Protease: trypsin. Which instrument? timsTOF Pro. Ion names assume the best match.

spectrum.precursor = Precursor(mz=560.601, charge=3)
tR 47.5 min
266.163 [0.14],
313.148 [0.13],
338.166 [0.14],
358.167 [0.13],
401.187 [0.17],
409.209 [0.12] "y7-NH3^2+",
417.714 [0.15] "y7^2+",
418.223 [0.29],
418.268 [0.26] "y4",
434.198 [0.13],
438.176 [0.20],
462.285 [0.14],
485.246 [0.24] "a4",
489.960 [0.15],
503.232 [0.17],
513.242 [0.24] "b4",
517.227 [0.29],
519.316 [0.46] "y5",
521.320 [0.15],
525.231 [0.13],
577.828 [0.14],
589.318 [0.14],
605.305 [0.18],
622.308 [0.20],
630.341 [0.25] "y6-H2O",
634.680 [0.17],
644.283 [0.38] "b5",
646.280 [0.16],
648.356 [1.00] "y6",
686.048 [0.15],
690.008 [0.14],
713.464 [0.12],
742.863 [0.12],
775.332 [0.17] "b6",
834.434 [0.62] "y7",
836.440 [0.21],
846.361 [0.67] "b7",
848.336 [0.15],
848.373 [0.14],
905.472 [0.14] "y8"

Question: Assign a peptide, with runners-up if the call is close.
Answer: FDHIMMAWETSIAK
Estimated confidence: 99%

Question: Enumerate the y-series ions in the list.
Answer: y4, y5, y6, y7 and y8.

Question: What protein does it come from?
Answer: Malate dehydrogenase (CE91St7_05590, A0A076ITJ0), residues 268 to 281 (shared; other genes: 2).

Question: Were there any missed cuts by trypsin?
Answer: The peptide contains none.

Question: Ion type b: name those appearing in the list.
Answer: b4, b5, b6 and b7.